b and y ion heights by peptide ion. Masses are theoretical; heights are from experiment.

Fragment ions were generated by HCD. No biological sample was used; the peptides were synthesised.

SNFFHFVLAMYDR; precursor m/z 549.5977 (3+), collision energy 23
202.082 : 42 <b2+>
290.146 : 12 <y2+>
292.628 : 10 <y4++>
328.147 : 20 <y5++>
349.151 : 11 <b3+>
384.689 : 11 <y6++>
453.209 : 61 <y3+>
576.287 : 18 <y9++>
584.250 : 78 <y4+>
649.821 : 11 <y10++>
655.287 : 100 <y5+>
723.355 : 67 <y11++>
768.371 : 45 <y6+>
780.346 : 12 <b6+>
879.415 : 47 <b7+>
992.499 : 17 <b8+>
1063.536 : 23 <b9+>

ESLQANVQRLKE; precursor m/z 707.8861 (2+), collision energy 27
148.060 : 6 <y1+>
217.082 : 37 <b2+>
276.155 : 65 <y2+>
330.166 : 19 <b3+>
389.239 : 19 <y3+>
443.759 : 1 <y7++>
458.225 : 30 <b4+>
479.277 : 8 <y8++>
513.770 : 23 <b9++>
529.262 : 21 <b5+>
543.307 : 57 <y9++>
545.341 : 40 <y4+>
570.312 : 10 <b10++>
599.849 : 63 <y10++>
634.359 : 45 <b11++>
643.365 : 67 <y11++>
673.399 : 57 <y5+>
742.373 : 13 <b7+>
772.468 : 32 <y6+>
870.432 : 4 <b8+>
886.510 : 70 <y7+>
957.548 : 100 <y8+>
1026.533 : 17 <b9+>
1085.606 : 39 <y9+>
1139.617 : 34 <b10+>
1198.690 : 5 <y10+>
1267.712 : 1 <b11+>

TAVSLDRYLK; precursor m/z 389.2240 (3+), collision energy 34
147.113 : 66 <y1+>
173.092 : 44 <b2+>
260.197 : 10 <y2+>
404.240 : 11 <y6++>
447.756 : 43 <y7++>
497.290 : 17 <y8++>
579.361 : 15 <y4+>
694.388 : 22 <y5+>
807.472 : 32 <y6+>
894.504 : 100 <y7+>

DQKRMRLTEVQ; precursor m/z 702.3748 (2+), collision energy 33
147.076 : 41 <y1+>
244.093 : 5 <b2+>
246.145 : 9 <y2+>
330.168 : 1 <b5++>
408.219 : 5 <b6++>
515.285 : 2 <b8++>
516.785 : 2 <y8++>
528.289 : 3 <b4+>
579.806 : 35 <b9++>
580.832 : 12 <y9++>
629.340 : 18 <b10++>
644.861 : 100 <y10++>
745.420 : 3 <y6+>
815.430 : 1 <b6+>
876.461 : 6 <y7+>

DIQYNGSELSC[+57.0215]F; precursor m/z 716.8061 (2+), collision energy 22
166.086 : 94 <y1+>
229.118 : 27 <b2+>
326.117 : 100 <y2+>
357.177 : 60 <b3+>
413.149 : 63 <y3+>
520.240 : 29 <b4+>
526.233 : 23 <y4+>
634.283 : 21 <b5+>
655.276 : 10 <y5+>
691.305 : 9 <b6+>
778.337 : 9 <b7+>
799.329 : 14 <y7+>
907.379 : 17 <b8+>
913.372 : 27 <y8+>
1020.463 : 31 <b9+>
1076.435 : 18 <y9+>
1107.495 : 17 <b10+>